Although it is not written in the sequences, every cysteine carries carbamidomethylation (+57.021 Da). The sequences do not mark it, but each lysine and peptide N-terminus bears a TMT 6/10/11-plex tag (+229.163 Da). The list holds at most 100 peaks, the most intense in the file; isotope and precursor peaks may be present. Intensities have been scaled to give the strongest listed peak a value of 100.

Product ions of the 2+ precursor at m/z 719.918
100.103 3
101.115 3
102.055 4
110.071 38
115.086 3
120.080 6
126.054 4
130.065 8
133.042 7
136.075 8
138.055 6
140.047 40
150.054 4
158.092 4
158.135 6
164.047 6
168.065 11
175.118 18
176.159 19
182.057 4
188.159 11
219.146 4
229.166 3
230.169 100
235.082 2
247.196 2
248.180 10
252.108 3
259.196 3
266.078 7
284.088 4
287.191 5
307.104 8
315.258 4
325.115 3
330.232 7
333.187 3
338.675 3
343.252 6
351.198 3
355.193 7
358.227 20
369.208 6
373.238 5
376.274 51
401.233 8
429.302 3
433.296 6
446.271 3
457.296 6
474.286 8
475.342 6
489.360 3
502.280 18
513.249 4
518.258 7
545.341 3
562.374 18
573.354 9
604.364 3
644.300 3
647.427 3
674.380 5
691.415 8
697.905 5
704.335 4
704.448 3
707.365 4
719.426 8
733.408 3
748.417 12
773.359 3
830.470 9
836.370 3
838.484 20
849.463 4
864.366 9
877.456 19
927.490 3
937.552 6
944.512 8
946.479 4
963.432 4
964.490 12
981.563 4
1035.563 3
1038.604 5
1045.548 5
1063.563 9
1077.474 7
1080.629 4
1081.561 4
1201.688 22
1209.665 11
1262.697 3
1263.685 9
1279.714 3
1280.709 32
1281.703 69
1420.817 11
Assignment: GNTVFESVK
Estimated probability: 99%
Bond coverage: 8 of 8
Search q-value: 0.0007
Fragment ions:
* 230.169 = cleaved tag
* 376.274 = y(1)
* 838.484 = y(5)
* 877.456 = b(6)
* 502.280 = b(3)
* 562.374 = y(3)
* 964.490 = b(7)
* 748.417 = b(5)
* 1063.563 = b(8)
* 474.286 = a(3)
* 691.415 = y(4)
* 401.233 = b(2)
* 120.080 = Imm-F
* 475.342 = y(2)
* 937.552 = y(6)
* 287.191 = b(1)
* 1038.604 = y(7)
* 1045.548 = b(8)-H2O
* 373.238 = a(2)
* 849.463 = a(6)
* 102.055 = Imm-E
* 946.479 = b(7)-H2O
* 1035.563 = a(8)
* 259.196 = a(1)

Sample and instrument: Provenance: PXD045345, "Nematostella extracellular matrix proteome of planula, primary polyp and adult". The sample analysed here came from Nematostella vectensis. Sample conditions: material: decellularized mesoglea (extracellular matrix). Proteins were digested with trypsin. The peptides were measured on Q Exactive.